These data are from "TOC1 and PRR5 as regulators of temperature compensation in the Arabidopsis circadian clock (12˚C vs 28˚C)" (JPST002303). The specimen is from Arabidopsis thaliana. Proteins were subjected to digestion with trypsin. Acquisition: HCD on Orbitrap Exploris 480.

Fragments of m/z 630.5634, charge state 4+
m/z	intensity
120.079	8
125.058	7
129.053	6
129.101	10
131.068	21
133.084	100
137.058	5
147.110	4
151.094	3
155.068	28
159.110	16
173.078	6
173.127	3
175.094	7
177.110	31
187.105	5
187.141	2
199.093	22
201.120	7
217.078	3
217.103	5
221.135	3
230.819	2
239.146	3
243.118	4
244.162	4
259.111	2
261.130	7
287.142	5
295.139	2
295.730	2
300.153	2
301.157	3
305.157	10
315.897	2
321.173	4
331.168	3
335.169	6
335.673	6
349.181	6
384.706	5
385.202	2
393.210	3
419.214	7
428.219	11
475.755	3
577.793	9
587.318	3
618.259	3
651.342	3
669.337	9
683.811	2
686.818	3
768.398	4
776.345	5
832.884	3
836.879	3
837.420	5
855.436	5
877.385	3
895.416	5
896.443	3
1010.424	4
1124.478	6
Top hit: HRVFEVSLADLQNDEDNAYRK
How sure: 0.90
Could also be: nothing close
Modifications: none | Formula: C108H167N33O37 | Intensity explained: 23% | Bonds covered: 9 of 20 | Residues whose order the peaks leave open: H1-E5, A9-D10, L11-Q12, N13-D14, E15-D16, N17-R20
Marked peaks: Imm-F 120.079 | y1-H2O 129.101 | y1 147.110 | b5 2+ 335.169 | b6 2+ 384.706 | b7-H2O 2+ 419.214 | b7 2+ 428.219 | b8-H2O 2+ 475.755 | b10 2+ 577.793 | y10-NH3 2+ 618.259 | y5 651.342 | b5 669.337 | b6 768.398 | y13 2+ 776.345 | y14 2+ 832.884 | b7-H2O 837.420 | b7 855.436 | y7 895.416 | y9 1124.478